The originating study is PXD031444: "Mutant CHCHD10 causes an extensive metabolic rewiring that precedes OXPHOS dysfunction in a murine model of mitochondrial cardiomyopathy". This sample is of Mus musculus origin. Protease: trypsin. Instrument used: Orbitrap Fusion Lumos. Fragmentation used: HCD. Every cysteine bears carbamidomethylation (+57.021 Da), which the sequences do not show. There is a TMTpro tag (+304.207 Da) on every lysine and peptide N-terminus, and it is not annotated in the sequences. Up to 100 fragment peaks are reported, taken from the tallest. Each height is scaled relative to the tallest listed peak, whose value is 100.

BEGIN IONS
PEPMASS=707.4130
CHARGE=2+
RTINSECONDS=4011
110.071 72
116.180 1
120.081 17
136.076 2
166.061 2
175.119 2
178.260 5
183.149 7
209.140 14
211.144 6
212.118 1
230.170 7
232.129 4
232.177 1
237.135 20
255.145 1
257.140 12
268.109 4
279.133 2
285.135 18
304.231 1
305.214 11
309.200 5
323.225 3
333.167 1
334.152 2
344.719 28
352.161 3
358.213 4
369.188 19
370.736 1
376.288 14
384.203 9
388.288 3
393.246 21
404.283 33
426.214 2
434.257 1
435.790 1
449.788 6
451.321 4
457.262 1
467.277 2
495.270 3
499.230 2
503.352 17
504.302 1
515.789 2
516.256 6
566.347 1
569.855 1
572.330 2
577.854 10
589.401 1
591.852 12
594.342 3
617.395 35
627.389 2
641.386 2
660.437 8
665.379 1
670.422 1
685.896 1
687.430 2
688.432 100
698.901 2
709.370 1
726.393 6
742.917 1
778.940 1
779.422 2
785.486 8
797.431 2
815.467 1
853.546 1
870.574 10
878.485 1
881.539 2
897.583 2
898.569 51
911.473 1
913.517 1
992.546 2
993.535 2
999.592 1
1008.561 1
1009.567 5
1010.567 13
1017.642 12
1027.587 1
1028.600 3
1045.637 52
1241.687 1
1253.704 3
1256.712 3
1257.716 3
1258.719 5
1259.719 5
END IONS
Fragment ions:
mz,ion
232.129,y2+
369.188,y3+
516.256,y4+
726.393,y6+
797.431,y7+
911.473,y8+
404.283,b1+
503.352,b2+
617.395,b3+
688.432,b4+
785.486,b5+
898.569,b6+
1045.637,b7+
591.852,b8++
641.386,b9++
352.161,y3-NH3+
499.230,y4-NH3+
709.370,y6-NH3+
670.422,b4-H2O+
881.539,b6-NH3+
376.288,a1+
589.401,a3+
660.437,a4+
870.574,a6+
1017.642,a7+
698.901,prec-NH3++
183.149,internal-PI-CO
209.140,internal-HV-CO
211.144,internal-PI
237.135,internal-HV
257.140,internal-FH-CO
285.135,internal-FH
358.213,internal-PIF
384.203,internal-FHV
495.270,internal-PIFH
594.342,internal-PIFHV
110.071,imm H
120.081,imm F
305.214,cleaved tag
Top candidate: VVNAPIFHVN
Match confidence: 0.99
Modified residues: only the fixed ones
Elemental formula: C60[13C]7H105N15[15N]2O16
Theoretical neutral mass: 1412.8101 Da
Precursor error: +1.0 ppm
Explained intensity: 76%
Bond coverage: 9 of 9
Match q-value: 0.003
Measured neutral mass: 1412.811 Da
Specificity: one end was not made by the enzyme
Order taken from the database: none